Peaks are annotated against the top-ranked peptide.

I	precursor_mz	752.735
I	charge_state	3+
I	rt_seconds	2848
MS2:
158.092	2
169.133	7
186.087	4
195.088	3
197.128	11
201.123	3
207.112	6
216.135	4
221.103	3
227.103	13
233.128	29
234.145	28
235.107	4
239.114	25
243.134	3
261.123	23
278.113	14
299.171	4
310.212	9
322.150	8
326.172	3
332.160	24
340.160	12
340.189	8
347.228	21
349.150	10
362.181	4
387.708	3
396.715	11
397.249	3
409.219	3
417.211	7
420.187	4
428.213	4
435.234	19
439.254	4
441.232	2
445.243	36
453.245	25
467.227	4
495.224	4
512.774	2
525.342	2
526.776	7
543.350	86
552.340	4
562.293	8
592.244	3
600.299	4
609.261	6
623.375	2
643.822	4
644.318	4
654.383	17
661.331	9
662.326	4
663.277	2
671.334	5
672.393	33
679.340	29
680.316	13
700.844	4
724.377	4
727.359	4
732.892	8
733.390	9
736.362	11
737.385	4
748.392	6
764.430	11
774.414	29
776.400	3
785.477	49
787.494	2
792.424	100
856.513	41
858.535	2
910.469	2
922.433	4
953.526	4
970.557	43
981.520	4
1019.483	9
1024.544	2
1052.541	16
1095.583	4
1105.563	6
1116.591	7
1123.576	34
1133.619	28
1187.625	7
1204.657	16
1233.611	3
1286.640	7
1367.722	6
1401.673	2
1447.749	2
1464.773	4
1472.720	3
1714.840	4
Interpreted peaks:
y2	234.145
y3	347.228
y5	543.350
y6	672.393
y7	785.477
y8	856.513
y9	970.557
y10	1133.619
y11	1204.657
y12	1367.722
y13	1464.773
y13 2+	732.892
b2	239.114
b3	340.160
b4	453.245
b6	679.340
b7	792.424
b7 2+	396.715
b8 2+	445.243
b9	1052.541
b9 2+	526.776
b10	1123.576
b10 2+	562.293
b11	1286.640
b11 2+	643.822
b12 2+	700.844
b13 2+	736.362
y2-H2O	216.135
y5-H2O	525.342
y6-H2O	654.383
y9-NH3	953.526
y10-NH3	1116.591
y11-NH3	1187.625
y13-NH3	1447.749
y13-NH3 2+	724.377
b2-H2O	221.103
b3-H2O	322.150
b4-H2O	435.234
b6-H2O	661.331
b7-H2O	774.414
b7-H2O 2+	387.708
b10-H2O	1105.563
b13-H2O 2+	727.359
a7	764.430
a9	1024.544
a10	1095.583
NA-CO internal	158.092
PV-CO internal	169.133
NA internal	186.087
PV internal	197.128
IS internal	201.123
YA-CO internal	207.112
PE internal	227.103
PY-CO internal	233.128
YA internal	235.107
EL internal	243.134
PY internal	261.123
YN internal	278.113
NAL internal	299.171
PVI internal	310.212
EPV internal	326.172
PYA internal	332.160
LPE internal	340.189
AYN internal	349.150
AYNA internal	420.187
NALE internal	428.213
LEPV internal	439.254
TLPE internal	441.232
PYAY internal	495.224
PELPY internal	600.299
b11 2+ 13C	644.318
y13 2+ 13C	733.390
Proposed peptides:
1. THTLPELPYAYNALEPVISK: very high, 99%
Modifications: none
Chemical formula: C105H162N24O31
Explained intensity: 90%
Source protein: Superoxide dismutase (NEZAVI_LOCUS15925, A0A9P0MYE1)
Protein positions: 20-39
Organism: Nezara viridula
Termini: one end was not made by the enzyme
Residues the ladder does not order: T1-H2, P5-E6, P16-V17, S19-K20

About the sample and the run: Sample organism: Nezara viridula. Sample conditions: material: salivary glands; sex and stage: mature female; extract: soluble protein extract, trypsin digest. The protease here was trypsin. Source instrument: Q Exactive Plus.